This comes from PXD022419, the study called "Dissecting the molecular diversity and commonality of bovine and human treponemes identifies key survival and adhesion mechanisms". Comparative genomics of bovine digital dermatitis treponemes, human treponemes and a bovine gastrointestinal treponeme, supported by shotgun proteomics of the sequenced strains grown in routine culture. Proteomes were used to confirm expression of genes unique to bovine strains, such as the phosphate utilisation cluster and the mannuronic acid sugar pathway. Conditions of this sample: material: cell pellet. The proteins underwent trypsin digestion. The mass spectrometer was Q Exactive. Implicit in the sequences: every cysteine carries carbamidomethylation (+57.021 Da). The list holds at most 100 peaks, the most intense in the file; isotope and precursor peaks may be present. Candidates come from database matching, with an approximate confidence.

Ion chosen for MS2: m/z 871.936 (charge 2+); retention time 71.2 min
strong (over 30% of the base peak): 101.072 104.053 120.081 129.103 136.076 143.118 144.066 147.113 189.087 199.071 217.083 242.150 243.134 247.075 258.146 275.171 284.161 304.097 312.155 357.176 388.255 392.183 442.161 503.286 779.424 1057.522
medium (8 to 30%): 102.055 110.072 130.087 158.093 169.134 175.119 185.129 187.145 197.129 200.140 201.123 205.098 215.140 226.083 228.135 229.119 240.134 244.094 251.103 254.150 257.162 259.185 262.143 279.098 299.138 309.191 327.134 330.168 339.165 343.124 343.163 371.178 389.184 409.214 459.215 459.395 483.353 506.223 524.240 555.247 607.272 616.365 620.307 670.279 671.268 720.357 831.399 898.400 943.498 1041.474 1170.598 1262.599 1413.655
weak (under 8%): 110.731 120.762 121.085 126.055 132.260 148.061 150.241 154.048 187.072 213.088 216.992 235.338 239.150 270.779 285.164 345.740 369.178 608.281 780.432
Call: DTLENIDYYLDLQK, fairly high, 90%
Matched intensity: 47%
Precursor neutral mass: 1741.857 Da
Stretches of unproven order: D1-T2, D7-Y8
Assignments:
101.072: immonium Q
102.055: immonium E
129.103: y1-H2O+
130.087: y1-NH3+
136.076: immonium Y
147.113: y1+
189.087: a2+
199.071: b2-H2O+
217.083: b2+
257.162: y2-H2O+
258.146: y2-NH3+
275.171: y2+
312.155: b3-H2O+
330.168: b3+
339.165: int LEN-H2O
343.163: int NID
357.176: int LEN
388.255: y3+
392.183: int IDY
442.161: int DYY
459.215: b4+
503.286: y4+
506.223: int NIDY
555.247: b5-H2O+
616.365: y5+
779.424: y6+
780.432: y6+ iso1
1057.522: y8+
1170.598: y9+
Likely co-fragmented peptide: MDGITALEQIM(ox)DFDK (2+), giving b2+ 247.075, y2+ 262.143, b3+ 304.097, y4+ 524.240, y5+ 671.268, b8+ 831.399